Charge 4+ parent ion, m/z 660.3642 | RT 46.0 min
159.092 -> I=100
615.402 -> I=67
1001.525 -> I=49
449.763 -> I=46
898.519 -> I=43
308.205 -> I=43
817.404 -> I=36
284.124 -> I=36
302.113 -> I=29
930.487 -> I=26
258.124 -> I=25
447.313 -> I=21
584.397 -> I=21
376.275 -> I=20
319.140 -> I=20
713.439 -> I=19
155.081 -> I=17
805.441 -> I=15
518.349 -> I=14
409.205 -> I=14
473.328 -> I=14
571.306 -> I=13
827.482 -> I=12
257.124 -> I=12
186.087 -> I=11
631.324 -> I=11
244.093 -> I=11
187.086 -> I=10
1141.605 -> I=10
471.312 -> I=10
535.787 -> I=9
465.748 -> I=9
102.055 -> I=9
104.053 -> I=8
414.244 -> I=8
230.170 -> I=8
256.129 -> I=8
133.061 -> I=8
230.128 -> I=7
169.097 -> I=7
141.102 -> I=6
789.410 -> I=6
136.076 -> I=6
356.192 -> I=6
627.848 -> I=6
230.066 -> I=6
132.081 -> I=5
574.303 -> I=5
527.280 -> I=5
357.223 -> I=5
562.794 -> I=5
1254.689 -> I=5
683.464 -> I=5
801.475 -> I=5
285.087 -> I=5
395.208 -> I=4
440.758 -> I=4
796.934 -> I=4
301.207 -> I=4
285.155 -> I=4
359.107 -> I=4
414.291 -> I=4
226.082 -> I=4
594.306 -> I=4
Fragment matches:
- 376.275: y1+
- 447.313: y2+
- 518.349: y3+
- 615.402: y4+
- 308.205: y4++
- 449.763: y7++
- 301.207: b1+
- 414.291: b2+
- 471.312: b3+
- 584.397: b4+
- 713.439: b5+
- 827.482: b6+
- 898.519: b7+
- 1141.605: b10+
- 1254.689: b11+
- 440.758: y7-H2O++
- 244.093: int(AN[Deamidated]G)
- 257.124: int(ANA)
- 284.124: int(PGE)
- 285.155: int(VAN)
- 356.192: int(VANA)
- 102.055: imm(E)
- 104.053: imm(M)
- 230.170: cleaved tag
Best candidate: [TMT6plex]-ALGLENAN[Deamidated]GALVANAMPGEPAAK[TMT6plex] (confidence 95%)
Modifications: a TMT 6/10/11-plex tag on the N-terminus, deamidation on N8 and a TMT 6/10/11-plex tag on K23; Molecular formula: C109[13C]8H194N28[15N]2O36S; Calculated mass: 2637.4202 Da; Precursor error: +2.8 ppm; Explained intensity: 45%; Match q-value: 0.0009; From protein: Probable periplasmic serine endoprotease DegP-like (DQK91_11640, A0A6P1ZI47); Position in protein: 283-305; Organism: Oceanidesulfovibrio marinus; Precursor neutral mass: 2637.428 Da

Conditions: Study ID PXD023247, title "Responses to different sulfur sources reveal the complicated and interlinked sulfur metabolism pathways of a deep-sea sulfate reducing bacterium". In terms of species, the sample is from Oceanidesulfovibrio marinus. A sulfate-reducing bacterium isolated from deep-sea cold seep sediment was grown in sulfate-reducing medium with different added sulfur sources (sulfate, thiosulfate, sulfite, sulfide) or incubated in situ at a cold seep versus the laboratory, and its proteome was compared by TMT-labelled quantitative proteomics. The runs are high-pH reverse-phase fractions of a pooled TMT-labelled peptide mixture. Conditions of this sample: run type: fraction series; strain: CS1; material: cells. Peptides were generated by digestion with trypsin. These are HCD spectra acquired on Q Exactive Plus.